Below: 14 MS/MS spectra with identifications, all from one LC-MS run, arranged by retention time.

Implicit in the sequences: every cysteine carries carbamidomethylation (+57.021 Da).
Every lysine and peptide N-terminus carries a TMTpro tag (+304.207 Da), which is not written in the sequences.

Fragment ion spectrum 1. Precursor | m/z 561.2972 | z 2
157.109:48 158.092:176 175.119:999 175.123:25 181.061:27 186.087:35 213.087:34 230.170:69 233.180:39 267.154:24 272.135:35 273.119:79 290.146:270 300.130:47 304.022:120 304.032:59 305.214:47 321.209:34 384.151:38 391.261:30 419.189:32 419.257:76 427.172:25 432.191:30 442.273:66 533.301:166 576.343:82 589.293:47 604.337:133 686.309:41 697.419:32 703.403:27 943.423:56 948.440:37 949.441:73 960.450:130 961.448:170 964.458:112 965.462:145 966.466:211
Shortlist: {"NNAVEDR": 0.99}
Monoisotopic mass: 1120.5797 Da
Share of listed intensity explained: 59%
Protein's organism: Rattus norvegicus
Residues the ladder does not order: none
What each peak is:
y1-H2O 157.109
y1-NH3 158.092
y1 175.119
int NA 186.087
y2-H2O 272.135
y2-NH3 273.119
y2 290.146
tag ion 305.214
a1 391.261
y3 419.189
b1 419.257
b2 533.301
a3 576.343
y5 589.293
b3 604.337
y6-NH3 686.309
b4 703.403

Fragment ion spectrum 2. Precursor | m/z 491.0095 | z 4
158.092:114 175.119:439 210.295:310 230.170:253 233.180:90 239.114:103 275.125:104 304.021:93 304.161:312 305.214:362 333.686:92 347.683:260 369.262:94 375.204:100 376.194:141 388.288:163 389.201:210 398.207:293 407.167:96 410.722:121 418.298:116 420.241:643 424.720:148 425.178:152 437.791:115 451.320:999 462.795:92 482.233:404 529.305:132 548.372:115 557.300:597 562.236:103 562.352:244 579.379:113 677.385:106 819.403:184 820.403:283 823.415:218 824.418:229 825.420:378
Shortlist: {"DHHTADLCQQK": 0.99}
Monoisotopic mass: 1960.0082 Da
Share of listed intensity explained: 52%
Protein's organism: Rattus norvegicus
Residues the ladder does not order: A5-Q9
What each peak is:
int HT 239.114
int HH 275.125
tag ion 305.214
b3^2 347.683
b4-H2O^2 389.201
b4^2 398.207
b1 420.241
b5-H2O^2 424.720
int HTAD 425.178
y1 451.320
b6-H2O^2 482.233
a2 529.305
b2 557.300
y2-NH3 562.352
y2 579.379

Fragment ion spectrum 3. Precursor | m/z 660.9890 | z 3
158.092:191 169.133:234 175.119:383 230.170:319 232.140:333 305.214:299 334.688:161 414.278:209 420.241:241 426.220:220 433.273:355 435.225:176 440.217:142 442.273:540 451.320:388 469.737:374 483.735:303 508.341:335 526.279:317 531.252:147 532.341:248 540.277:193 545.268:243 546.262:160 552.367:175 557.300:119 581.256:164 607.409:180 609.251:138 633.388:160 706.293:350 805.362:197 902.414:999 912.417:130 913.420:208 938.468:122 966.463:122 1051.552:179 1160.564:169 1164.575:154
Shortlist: {"REECSIPVCGQEGR": 0.99}
Monoisotopic mass: 1979.9478 Da
Share of listed intensity explained: 38%
Protein's organism: Rattus norvegicus
Residues the ladder does not order: R1-C4, G10-E12
What each peak is:
y1-NH3 158.092
y1 175.119
y2 232.140
tag ion 305.214
b4^2 440.217
b5^2 483.735
b6^2 540.277
y5 546.262
y6 706.293
y7 805.362
y8 902.414
a5 938.468
b5 966.463

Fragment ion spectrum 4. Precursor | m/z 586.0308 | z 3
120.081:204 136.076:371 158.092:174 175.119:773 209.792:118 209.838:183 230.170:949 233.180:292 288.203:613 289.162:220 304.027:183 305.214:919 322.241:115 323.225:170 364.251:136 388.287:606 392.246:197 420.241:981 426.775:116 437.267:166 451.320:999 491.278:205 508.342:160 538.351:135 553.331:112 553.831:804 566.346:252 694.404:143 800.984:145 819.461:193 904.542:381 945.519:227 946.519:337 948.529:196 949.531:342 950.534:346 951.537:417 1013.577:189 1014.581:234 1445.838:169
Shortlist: {"DKPLQDK": 0.99}
Monoisotopic mass: 1755.0712 Da
Share of listed intensity explained: 30%
Protein's organism: Rattus norvegicus
Residues the ladder does not order: P3-L4
What each peak is:
tag ion 305.214
a1 392.246
b1 420.241
b2^2 426.775
y1 451.320
y2 566.346
y3 694.404
y5 904.542

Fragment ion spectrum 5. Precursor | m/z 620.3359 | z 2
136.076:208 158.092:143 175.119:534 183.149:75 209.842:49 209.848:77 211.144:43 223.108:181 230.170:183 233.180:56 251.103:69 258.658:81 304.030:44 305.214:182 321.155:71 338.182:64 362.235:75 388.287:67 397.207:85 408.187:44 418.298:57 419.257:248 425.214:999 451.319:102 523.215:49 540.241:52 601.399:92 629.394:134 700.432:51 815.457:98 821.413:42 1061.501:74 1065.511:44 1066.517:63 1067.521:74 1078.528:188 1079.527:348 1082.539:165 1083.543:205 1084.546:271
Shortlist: {"GGPLADSYR": 0.99}
Monoisotopic mass: 1238.6580 Da
Share of listed intensity explained: 62%
Protein's organism: Rattus norvegicus
Residues the ladder does not order: P3-L4
What each peak is:
imm(Y) 136.076
y1-NH3 158.092
y1 175.119
int PL-CO 183.149
int PL 211.144
int SY-CO 223.108
int SY 251.103
tag ion 305.214
y2-NH3 321.155
y2 338.182
b1 362.235
int PLAD 397.207
y3-NH3 408.187
b2 419.257
y3 425.214
y4-NH3 523.215
y4 540.241
a4 601.399
b4 629.394
b5 700.432
b6 815.457
y7 821.413

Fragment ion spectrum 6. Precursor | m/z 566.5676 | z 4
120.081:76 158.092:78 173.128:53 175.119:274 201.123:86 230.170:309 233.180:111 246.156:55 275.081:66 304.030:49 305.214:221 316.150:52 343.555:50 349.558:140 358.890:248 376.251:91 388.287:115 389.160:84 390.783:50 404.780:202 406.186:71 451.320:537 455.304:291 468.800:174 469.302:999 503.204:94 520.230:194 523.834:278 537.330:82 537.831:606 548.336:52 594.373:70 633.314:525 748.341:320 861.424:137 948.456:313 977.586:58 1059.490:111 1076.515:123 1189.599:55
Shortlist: {"AKEHLQSLDINCAR": 0.99}
Monoisotopic mass: 2262.2400 Da
Share of listed intensity explained: 68%
Protein's organism: Rattus norvegicus
Residues the ladder does not order: none
What each peak is:
y1-NH3 158.092
int SL-CO 173.128
y1 175.119
int SL 201.123
y2 246.156
int NC 275.081
tag ion 305.214
int SLD 316.150
b4^3 358.890
b1 376.251
y3-NH3 389.160
b2^2 404.780
y3 406.186
b3^2 469.302
y4-NH3 503.204
y4 520.230
b4^2 537.831
b5^2 594.373
y5 633.314
y6 748.341
y7 861.424
y8 948.456
y9-NH3 1059.490
y9 1076.515
y10 1189.599

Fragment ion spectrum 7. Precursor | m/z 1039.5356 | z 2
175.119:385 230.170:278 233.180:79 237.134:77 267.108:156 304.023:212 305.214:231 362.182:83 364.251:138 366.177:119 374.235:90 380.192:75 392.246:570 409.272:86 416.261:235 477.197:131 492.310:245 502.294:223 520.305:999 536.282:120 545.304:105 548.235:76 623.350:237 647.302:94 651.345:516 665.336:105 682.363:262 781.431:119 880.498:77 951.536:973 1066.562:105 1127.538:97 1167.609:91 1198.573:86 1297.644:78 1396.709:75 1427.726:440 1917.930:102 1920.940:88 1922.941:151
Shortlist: {"SQMPYTDAVVHEIQR": 0.99}
Monoisotopic mass: 2077.0587 Da
Share of listed intensity explained: 86%
Protein's organism: Rattus norvegicus
Residues the ladder does not order: P4-Y5, I13-Q14
What each peak is:
y1 175.119
int VH 237.134
int HE 267.108
tag ion 305.214
int HEI-H2O 362.182
a1 364.251
int VHE 366.177
int HEI 380.192
b1 392.246
y3 416.261
int PYTD 477.197
a2 492.310
b2-H2O 502.294
b2 520.305
y4 545.304
int PYTDA 548.235
a3 623.350
int PYTDAV 647.302
b3 651.345
y5-NH3 665.336
y5 682.363
y6 781.431
y7 880.498
y8 951.536
y9 1066.562
b7 1127.538
y10 1167.609
b8 1198.573
b9 1297.644
b10 1396.709
y12 1427.726

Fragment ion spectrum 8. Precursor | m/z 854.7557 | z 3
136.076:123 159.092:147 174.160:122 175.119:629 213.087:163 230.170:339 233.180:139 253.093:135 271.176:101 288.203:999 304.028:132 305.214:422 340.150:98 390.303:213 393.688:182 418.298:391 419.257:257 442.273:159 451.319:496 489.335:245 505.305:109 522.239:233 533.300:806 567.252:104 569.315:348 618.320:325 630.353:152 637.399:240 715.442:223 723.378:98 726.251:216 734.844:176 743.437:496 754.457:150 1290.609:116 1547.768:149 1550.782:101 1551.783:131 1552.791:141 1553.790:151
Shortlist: {"NNPLPDCTHDVENDWK": 0.90}
Monoisotopic mass: 2561.2466 Da
Share of listed intensity explained: 38%
Protein's organism: Rattus norvegicus
Residues the ladder does not order: P5-D10, V11-D14
What each peak is:
imm(W) 159.092
tag ion 305.214
b1 419.257
y1 451.319
a2 505.305
b2 533.300
b3 630.353
y2 637.399
a4 715.442
int PDCTHD 726.251
b10^2 734.844
b4 743.437

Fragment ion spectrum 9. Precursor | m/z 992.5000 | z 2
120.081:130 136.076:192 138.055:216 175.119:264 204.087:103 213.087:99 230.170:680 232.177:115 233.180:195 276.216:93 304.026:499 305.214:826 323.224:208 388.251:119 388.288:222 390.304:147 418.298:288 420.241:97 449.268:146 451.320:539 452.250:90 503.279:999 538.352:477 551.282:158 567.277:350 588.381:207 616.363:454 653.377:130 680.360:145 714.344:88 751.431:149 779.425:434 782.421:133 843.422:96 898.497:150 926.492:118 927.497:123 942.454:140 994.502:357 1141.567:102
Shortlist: {"M[Oxidation]DIYFPDEDSK": 0.99}
Monoisotopic mass: 1982.9792 Da
Share of listed intensity explained: 57%
Protein's organism: Rattus norvegicus
Residues the ladder does not order: P6-D7
What each peak is:
imm(F) 120.081
imm(Y) 136.076
tag ion 305.214
y1 451.320
b1 452.250
b2-CH4SO 503.279
y2 538.352
b2 567.277
b3-CH4SO 616.363
y3 653.377
b3 680.360
b4-CH4SO 779.425
y4 782.421
b4 843.422
b5-CH4SO 926.492
b5-CH4SO+i 927.497
y6 994.502
y7 1141.567

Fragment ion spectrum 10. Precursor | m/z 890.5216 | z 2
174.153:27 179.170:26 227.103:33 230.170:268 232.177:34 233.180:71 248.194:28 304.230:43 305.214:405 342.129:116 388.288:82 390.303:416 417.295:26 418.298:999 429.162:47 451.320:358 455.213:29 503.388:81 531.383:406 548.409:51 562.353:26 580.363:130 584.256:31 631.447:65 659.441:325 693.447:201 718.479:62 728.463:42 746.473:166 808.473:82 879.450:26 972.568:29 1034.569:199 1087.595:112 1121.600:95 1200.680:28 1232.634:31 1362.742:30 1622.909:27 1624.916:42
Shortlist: {"LIQSPEDLEK": 0.99}
Monoisotopic mass: 1779.0275 Da
Share of listed intensity explained: 86%
Residues the ladder does not order: P5-E6
What each peak is:
int PE 227.103
tag ion 305.214
int PED 342.129
a1 390.303
b1 418.298
int SPED 429.162
y1 451.320
int PEDL 455.213
a2 503.388
b2 531.383
y2-H2O 562.353
y2 580.363
int PEDLE 584.256
a3 631.447
b3 659.441
y3 693.447
a4 718.479
b4-H2O 728.463
b4 746.473
y4 808.473
b6 972.568
y6 1034.569
b7 1087.595
y7 1121.600
b8 1200.680
y8-NH3 1232.634
y9 1362.742

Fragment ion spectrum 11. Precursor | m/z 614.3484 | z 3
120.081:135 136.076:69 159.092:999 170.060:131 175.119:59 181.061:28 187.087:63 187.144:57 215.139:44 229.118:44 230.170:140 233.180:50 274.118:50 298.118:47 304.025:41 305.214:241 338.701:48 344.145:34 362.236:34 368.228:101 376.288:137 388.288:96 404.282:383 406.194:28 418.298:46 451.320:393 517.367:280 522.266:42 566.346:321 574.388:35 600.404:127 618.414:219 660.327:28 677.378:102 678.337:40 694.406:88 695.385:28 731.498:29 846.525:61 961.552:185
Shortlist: {"VLTLDDWQDK": 0.99}
Monoisotopic mass: 1840.0228 Da
Share of listed intensity explained: 75%
Residues the ladder does not order: none
What each peak is:
imm(W) 159.092
int LT-CO 187.144
int LT 215.139
int LD 229.118
tag ion 305.214
y3-H2O^2 338.701
int LDD 344.145
a1 376.288
b1 404.282
y1 451.320
b2 517.367
y2 566.346
b3-H2O 600.404
b3 618.414
y3-NH3 677.378
y3 694.406
b4 731.498
b5 846.525
b6 961.552

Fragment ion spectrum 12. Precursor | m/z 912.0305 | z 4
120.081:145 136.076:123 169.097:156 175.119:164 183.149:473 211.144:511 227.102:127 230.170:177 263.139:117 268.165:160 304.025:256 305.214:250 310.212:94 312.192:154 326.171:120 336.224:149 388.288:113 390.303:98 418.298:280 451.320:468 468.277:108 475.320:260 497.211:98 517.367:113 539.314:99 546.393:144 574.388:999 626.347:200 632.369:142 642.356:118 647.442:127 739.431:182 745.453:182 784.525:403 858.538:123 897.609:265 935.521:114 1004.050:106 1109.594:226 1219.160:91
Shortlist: {"LGVPLLPLTPAVYHGAAEKPIEQPIQER": 0.90}
Monoisotopic mass: 3644.0951 Da
Share of listed intensity explained: 64%
Protein's organism: Rattus norvegicus
Residues the ladder does not order: P4-L5, P7-T9, P10-Y13, G15-K19, P20-Q23, P24-E27
What each peak is:
imm(Y) 136.076
int PA 169.097
y1 175.119
int PL-CO 183.149
int PL 211.144
int VY 263.139
int PAV 268.165
tag ion 305.214
int VPL 310.212
int PLT 312.192
a1 390.303
b1 418.298
b2 475.320
a3 546.393
b3 574.388
y5 642.356
b5 784.525
b6 897.609
y14^2 935.521
y15^2 1004.050
y9 1109.594
y19^2 1219.160

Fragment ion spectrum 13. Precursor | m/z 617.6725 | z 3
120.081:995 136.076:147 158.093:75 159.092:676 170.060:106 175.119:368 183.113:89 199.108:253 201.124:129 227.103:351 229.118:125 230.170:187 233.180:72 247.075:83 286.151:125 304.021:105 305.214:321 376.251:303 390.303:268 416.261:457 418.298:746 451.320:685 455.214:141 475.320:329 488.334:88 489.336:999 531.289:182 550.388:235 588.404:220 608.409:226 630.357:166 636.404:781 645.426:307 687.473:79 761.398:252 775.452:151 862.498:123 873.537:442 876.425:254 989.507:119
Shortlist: {"IAFPELDMVDLQR": 0.99}
Monoisotopic mass: 1849.9933 Da
Share of listed intensity explained: 64%
Protein's organism: Rattus norvegicus
Residues the ladder does not order: P4-E5, L11-Q12
What each peak is:
imm(F) 120.081
y1-NH3 158.093
y1 175.119
int PE-CO 199.108
int LD-CO 201.124
int PE 227.103
int LD 229.118
int DM 247.075
y2-NH3 286.151
tag ion 305.214
a1 390.303
y3 416.261
b1 418.298
int PELD 455.214
b2 489.336
y4 531.289
a3 608.409
y5 630.357
b3 636.404
y6 761.398
b5 862.498
y7 876.425
y8 989.507

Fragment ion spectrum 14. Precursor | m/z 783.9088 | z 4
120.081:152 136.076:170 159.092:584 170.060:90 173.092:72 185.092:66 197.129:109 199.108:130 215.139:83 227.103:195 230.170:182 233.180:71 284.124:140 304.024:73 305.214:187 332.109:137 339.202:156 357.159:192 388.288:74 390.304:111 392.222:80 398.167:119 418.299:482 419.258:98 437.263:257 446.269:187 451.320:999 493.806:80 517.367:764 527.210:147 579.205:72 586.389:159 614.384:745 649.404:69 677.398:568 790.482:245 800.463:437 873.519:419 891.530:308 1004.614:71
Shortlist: {"LVCLTLATDDVDPEGNESVWYK": 0.90}
Monoisotopic mass: 3131.5982 Da
Share of listed intensity explained: 79%
Protein's organism: Rattus norvegicus
Residues the ladder does not order: A7-V19
What each peak is:
imm(Y) 136.076
imm(W) 159.092
int AT 173.092
int LT-H2O 197.129
int PE-CO 199.108
int LT 215.139
int PE 227.103
int PEG 284.124
tag ion 305.214
int TDD 332.109
a1 390.304
y3-NH3^2 392.222
int PEGN 398.167
b1 418.299
y1 451.320
b2 517.367
int PEGNE 527.210
y2 614.384
a3 649.404
b3 677.398
b4 790.482
y3 800.463
b5-H2O 873.519
b5 891.530
b6 1004.614

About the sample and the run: The sample was taken from Rattus norvegicus. Experimental condition: strain: Wistar (RjHan:WI), male; material: liver; fraction: 2. The enzyme used for digestion was trypsin. MS/MS on Q Exactive HF, fragmentation by HCD.